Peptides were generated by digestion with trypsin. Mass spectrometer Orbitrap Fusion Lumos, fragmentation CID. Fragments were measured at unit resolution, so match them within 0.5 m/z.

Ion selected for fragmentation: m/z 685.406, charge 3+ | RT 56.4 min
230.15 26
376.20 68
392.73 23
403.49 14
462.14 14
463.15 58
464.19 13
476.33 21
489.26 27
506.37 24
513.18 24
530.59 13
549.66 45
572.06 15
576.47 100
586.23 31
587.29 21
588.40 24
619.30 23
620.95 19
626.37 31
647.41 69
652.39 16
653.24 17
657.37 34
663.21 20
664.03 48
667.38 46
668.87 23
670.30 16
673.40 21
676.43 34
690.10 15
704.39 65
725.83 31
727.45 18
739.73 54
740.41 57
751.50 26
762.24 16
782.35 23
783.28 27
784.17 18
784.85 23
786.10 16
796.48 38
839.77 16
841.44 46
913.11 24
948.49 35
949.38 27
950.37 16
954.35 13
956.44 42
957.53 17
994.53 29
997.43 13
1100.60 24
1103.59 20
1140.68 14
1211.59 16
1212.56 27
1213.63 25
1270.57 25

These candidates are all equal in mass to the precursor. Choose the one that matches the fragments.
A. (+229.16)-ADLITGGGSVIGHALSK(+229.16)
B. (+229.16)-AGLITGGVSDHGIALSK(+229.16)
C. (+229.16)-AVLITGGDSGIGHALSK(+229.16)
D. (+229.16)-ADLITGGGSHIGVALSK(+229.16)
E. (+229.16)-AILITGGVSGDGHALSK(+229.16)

C
Matched b and y ions stand at 16 for A, 12 for B, 23 for C, 10 for D and 17 for E.

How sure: very strong
Labelled peaks:
mz,ion
376.20,y1
463.15,y2
576.47,y3
647.41,y4
506.37,y8^2+
549.66,y9^2+
664.03,y12^2+
626.37,b4
727.45,b5
956.44,b8
1100.60,b10
704.39,b13^2+
739.73,b14^2+
796.48,b15^2+
839.77,b16^2+
994.53,y8-NH3
392.73,y5^2+ or b6^2+
513.18,b3 or b9-H2O^2+
841.44,y6 or b7
1213.63,y10 or b11
1270.57,y11 or b12
464.19,y2 iso1
957.53,b8 iso1